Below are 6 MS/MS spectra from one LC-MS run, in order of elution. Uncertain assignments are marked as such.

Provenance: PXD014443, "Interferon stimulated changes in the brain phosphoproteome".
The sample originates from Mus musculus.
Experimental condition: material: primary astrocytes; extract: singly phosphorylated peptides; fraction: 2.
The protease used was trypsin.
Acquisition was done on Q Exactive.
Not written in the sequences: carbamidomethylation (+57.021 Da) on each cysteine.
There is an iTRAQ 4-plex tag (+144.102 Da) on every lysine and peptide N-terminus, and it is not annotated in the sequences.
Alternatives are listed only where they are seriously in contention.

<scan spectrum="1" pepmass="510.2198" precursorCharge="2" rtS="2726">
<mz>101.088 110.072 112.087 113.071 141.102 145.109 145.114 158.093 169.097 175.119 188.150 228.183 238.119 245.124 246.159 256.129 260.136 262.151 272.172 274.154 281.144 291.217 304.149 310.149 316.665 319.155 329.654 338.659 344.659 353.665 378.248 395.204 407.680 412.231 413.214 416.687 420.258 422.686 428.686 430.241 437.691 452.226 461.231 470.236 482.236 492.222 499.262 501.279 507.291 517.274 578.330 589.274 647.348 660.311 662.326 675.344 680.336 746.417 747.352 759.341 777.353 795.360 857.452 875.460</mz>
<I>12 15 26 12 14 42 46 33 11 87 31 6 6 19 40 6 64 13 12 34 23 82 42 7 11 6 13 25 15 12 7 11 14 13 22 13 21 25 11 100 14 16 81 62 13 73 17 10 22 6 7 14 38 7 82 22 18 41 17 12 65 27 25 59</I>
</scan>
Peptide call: DYS[Phospho]PASR (confident)
Monoisotopic mass: 1018.4243 Da | Organism: Mus musculus
Annotated peaks: imm(R-NH3) (112.087) | whole tag (145.109) | y1-NH3 (158.093) | y1 (175.119) | int(PAS-H2O) (238.119) | y2-NH3 (245.124) | int(PAS) (256.129) | b1 (260.136) | y2 (262.151) | a2 (395.204) | y4-H2O (412.231) | y4-NH3 (413.214) | y4 (430.241) | prec-H3PO4²⁺ (461.231) | b3-H3PO4 (492.222) | y5-H3PO4 (499.262) | b4-H3PO4 (589.274) | b5-H3PO4 (660.311) | y6-H3PO4 (662.326) | b6-H3PO4 (747.352)

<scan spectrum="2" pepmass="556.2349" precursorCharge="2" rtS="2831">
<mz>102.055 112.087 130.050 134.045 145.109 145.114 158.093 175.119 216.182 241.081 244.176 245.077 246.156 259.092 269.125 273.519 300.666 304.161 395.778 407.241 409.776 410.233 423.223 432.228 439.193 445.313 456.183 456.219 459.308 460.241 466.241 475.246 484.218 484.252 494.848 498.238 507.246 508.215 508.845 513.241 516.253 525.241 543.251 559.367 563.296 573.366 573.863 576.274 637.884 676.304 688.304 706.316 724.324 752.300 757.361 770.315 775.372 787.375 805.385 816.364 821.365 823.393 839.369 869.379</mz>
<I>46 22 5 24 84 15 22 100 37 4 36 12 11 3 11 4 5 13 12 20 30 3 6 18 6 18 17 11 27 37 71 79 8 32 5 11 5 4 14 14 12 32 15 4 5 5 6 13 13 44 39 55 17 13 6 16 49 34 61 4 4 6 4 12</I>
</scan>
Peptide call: VYSS[Phospho]M[Oxidation]ER (tentative); or VYS[Phospho]SM[Oxidation]ER (tentative)
The peaks do not settle the modification site.
Organism: Mus musculus
Annotated peaks (top candidate): imm(E) (102.055) | imm(R-NH3) (112.087) | whole tag (145.109) | y1-NH3 (158.093) | y1 (175.119) | a1 (216.182) | b1 (244.176) | y2 (304.161) | b2 (407.241) | prec-H3PO4²⁺ (507.246) | b4-H3PO4 (563.296) | y6-H3PO4 (770.315) | b6-H3PO4 (839.369)

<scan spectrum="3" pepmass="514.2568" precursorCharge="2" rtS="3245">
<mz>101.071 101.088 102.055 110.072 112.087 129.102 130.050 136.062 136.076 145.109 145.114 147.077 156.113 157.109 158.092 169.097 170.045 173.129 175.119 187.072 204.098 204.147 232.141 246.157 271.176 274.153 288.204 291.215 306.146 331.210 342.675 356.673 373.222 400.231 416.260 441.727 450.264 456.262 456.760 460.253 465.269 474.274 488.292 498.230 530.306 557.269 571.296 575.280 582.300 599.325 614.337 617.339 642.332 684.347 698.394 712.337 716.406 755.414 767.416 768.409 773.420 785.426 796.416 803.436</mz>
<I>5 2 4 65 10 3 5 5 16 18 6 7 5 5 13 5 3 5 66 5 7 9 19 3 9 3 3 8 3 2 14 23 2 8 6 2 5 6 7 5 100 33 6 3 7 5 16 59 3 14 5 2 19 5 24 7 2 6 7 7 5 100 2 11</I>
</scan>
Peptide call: SVS[Phospho]NGALR (confident)
Monoisotopic mass: 1026.4981 Da | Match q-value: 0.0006
Annotated peaks: imm(R-NH3) (112.087) | whole tag (145.109) | y1-H2O (157.109) | y1-NH3 (158.092) | y1 (175.119) | a1 (204.147) | b1 (232.141) | y2-NH3 (271.176) | y2 (288.204) | b2 (331.210) | b3-H3PO4 (400.231) | y4 (416.260) | prec-H3PO4²⁺ (465.269) | y5 (530.306) | b5-H3PO4 (571.296) | y6-H3PO4 (599.325) | b6-H3PO4 (642.332) | y7-H3PO4 (698.394) | b7-H3PO4 (755.414)

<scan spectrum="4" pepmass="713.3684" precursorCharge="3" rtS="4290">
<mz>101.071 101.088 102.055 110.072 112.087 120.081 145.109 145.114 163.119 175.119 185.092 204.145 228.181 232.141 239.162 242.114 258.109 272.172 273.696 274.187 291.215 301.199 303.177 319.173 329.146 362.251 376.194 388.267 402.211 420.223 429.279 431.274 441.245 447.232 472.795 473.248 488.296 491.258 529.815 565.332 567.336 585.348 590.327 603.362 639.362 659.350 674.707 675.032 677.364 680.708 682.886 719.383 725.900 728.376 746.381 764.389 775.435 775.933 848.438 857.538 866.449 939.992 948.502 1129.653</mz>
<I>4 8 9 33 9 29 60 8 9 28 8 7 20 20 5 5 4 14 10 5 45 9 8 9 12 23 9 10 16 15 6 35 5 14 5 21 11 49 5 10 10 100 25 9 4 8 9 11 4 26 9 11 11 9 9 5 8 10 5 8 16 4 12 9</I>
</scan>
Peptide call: SSTAVSSFANSKPGS[Phospho]AK (fairly confident)
Monoisotopic mass: 2137.0782 Da | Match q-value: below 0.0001 | Organism: Mus musculus
Annotated peaks: imm(F) (120.081) | whole tag (145.109) | a1 (204.145) | b1 (232.141) | y1-NH3 (274.187) | y1 (291.215) | b2 (319.173) | y2 (362.251) | b3-H2O (402.211) | b3 (420.223) | y6-H3PO4²⁺ (429.279) | y3-H3PO4 (431.274) | y7-H3PO4²⁺ (472.795) | b4-H2O (473.248) | y4-H3PO4 (488.296) | b4 (491.258) | y8-H3PO4²⁺ (529.815) | y9-H3PO4²⁺ (565.332) | y5-H3PO4 (585.348) | b5 (590.327) | b6-H2O (659.350) | b6 (677.364) | prec-H3PO4³⁺ (680.708) | b12-H2O²⁺ (719.383) | y12-H3PO4²⁺ (725.900) | b7-H2O (746.381) | b7 (764.389) | y13-H3PO4²⁺ (775.435) | y13-H3PO4²⁺ iso1 (775.933) | y6-H3PO4 (857.538) | y9-H3PO4 (1129.653)

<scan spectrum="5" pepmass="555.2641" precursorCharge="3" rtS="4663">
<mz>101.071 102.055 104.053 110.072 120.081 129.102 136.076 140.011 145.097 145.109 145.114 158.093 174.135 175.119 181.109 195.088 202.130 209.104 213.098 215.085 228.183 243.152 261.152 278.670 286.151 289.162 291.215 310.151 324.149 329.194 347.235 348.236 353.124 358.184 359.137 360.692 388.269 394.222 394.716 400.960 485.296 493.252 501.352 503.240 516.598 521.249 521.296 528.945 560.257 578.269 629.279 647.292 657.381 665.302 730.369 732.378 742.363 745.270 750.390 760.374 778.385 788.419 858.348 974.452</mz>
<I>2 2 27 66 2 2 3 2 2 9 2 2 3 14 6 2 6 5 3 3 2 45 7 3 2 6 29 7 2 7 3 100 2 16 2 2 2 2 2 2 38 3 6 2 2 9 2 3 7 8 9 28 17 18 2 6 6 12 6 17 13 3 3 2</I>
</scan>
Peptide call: GSS[Phospho]YGSLMTAHGK (fairly confident)
Monoisotopic mass: 1662.7680 Da | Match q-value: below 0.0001 | Organism: Mus musculus
Annotated peaks: imm(M) (104.053) | imm(H) (110.072) | imm(Y) (136.076) | whole tag (145.109) | a1 (174.135) | int(AH-CO) (181.109) | int(HG) (195.088) | b1 (202.130) | int(AH) (209.104) | y3²⁺ (243.152) | y4²⁺ (278.670) | b2 (289.162) | y1 (291.215) | int(TAH) (310.151) | y5²⁺ (329.194) | y2 (348.236) | b3-H3PO4 (358.184) | y6²⁺ (394.716) | y3 (485.296) | b4-H3PO4 (521.249) | b5-H3PO4 (578.269) | y5 (657.381) | b6-H3PO4 (665.302) | b6-H2O (745.270) | b7-H3PO4 (778.385) | y6 (788.419) | b7-H2O (858.348)

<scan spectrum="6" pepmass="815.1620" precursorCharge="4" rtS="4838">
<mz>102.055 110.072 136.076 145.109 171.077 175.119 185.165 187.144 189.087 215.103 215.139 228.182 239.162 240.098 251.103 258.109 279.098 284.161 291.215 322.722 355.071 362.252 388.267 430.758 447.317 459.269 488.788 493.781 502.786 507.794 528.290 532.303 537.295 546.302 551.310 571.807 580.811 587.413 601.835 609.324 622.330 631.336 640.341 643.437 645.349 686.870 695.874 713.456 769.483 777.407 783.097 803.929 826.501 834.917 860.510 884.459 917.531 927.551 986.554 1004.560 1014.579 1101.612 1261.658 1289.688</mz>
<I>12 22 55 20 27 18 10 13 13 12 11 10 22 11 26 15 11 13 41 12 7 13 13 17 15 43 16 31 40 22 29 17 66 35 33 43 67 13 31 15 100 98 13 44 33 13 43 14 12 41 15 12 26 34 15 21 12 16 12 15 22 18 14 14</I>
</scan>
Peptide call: KVAGSEGSSSTLVDYTSTSSTGGS[Phospho]PVRK (confident)
Monoisotopic mass: 3256.6190 Da | Organism: Mus musculus
Annotated peaks: imm(E) (102.055) | imm(Y) (136.076) | whole tag (145.109) | int(ST-H2O) (171.077) | int(TL-CO) (187.144) | int(ST) (189.087) | int(VD) (215.103) | int(TL) (215.139) | int(DY-CO) (251.103) | int(DY) (279.098) | y1 (291.215) | b4²⁺ (322.722) | b6²⁺ (430.758) | y2 (447.317) | b7²⁺ (459.269) | b8-H2O²⁺ (493.781) | b8²⁺ (502.786) | y9-H3PO4²⁺ (507.794) | b9-H2O²⁺ (537.295) | b9²⁺ (546.302) | y10-H3PO4²⁺ (551.310) | b10-H2O²⁺ (580.811) | b3 (587.413) | y11-H3PO4²⁺ (601.835) | b11-H2O²⁺ (631.336) | b11²⁺ (640.341) | y4 (643.437) | y12-H3PO4²⁺ (645.349) | y13-H3PO4²⁺ (695.874) | b5-H2O (713.456) | y6-H3PO4 (769.483) | y14-H3PO4²⁺ (777.407) | b14²⁺ (803.929) | y7-H3PO4 (826.501) | y15-H3PO4²⁺ (834.917) | b6 (860.510) | y16-H3PO4²⁺ (884.459) | b7 (917.531) | y8-H3PO4 (927.551) | b8-H2O (986.554) | b8 (1004.560) | y9-H3PO4 (1014.579) | y10-H3PO4 (1101.612) | b11-H2O (1261.658) | y12-H3PO4 (1289.688)